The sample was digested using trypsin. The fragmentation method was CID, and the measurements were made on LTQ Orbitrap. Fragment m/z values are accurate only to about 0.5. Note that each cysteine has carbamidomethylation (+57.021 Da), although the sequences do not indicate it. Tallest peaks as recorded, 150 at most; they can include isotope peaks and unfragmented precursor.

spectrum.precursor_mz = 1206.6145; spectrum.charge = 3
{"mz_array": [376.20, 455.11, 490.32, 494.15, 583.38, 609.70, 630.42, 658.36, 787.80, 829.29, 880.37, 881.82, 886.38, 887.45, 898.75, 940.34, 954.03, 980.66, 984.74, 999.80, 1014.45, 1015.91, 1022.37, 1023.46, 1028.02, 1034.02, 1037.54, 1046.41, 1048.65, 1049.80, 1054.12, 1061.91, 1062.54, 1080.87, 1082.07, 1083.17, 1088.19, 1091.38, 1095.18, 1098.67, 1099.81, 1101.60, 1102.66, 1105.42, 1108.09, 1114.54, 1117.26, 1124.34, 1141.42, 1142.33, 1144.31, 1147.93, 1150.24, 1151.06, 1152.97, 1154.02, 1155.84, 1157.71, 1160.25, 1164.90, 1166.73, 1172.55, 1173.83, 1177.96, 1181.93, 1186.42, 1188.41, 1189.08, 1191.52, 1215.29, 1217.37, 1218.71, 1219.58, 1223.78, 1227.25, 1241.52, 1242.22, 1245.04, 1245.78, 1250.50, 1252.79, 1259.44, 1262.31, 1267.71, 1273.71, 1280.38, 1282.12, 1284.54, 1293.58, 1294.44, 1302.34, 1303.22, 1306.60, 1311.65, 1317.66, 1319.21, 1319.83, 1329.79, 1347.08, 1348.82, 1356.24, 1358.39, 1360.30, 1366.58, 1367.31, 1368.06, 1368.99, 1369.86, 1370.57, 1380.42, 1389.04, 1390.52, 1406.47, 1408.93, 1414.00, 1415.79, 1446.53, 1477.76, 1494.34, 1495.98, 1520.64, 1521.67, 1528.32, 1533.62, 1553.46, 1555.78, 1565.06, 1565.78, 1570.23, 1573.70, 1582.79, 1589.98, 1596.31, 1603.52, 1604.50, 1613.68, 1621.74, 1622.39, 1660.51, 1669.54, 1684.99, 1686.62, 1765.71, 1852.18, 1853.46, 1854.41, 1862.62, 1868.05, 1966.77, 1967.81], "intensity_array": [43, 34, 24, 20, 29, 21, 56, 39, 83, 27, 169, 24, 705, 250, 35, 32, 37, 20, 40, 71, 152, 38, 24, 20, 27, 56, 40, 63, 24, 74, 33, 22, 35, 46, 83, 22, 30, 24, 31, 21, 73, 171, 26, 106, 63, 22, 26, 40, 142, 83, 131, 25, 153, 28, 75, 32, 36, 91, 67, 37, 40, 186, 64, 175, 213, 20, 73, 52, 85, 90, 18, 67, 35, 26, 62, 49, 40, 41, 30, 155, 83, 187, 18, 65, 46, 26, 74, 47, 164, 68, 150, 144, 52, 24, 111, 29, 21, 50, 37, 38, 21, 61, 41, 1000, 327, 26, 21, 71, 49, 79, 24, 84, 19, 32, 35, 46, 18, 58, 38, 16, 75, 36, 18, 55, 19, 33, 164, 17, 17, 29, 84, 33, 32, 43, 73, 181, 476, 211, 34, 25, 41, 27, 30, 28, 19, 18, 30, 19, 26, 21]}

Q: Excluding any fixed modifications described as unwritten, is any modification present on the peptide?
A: None to report.

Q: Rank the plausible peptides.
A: LGQRPLSQPAGISTNPFMTGSSAFASKPPTTNPFL (99%)

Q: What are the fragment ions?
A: 1366.58 is b27 2+, 886.38 is y8, 1621.74 is y16, 887.45 is y8 isotope, 1259.44 is b25 2+, 1172.55 is y11, 1101.60 is y10, 880.37 is b8, 1293.58 is b26-H2O 2+, 1565.06 is b31 2+, 1250.50 is b25-NH3 2+ or b25-H2O 2+, 1150.24 is b23 2+, 1014.45 is y9, 1302.34 is b26 2+, 1141.42 is b23-H2O 2+ or b23-NH3 2+, 1105.42 is b11 or b22-H2O 2+, 1191.52 is y23-H2O 2+, 1390.52 is y13, 1218.71 is b12, 1477.76 is y14, 376.20 is y3, 1219.58 is b12 isotope, 455.11 is b4, 1102.66 is y10 isotope, 1048.65 is b10, 490.32 is y4, 1114.54 is b22 2+

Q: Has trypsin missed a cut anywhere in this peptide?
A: None.

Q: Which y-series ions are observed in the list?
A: y3, y4, y8, y9, y10, y11, y13, y14 and y16.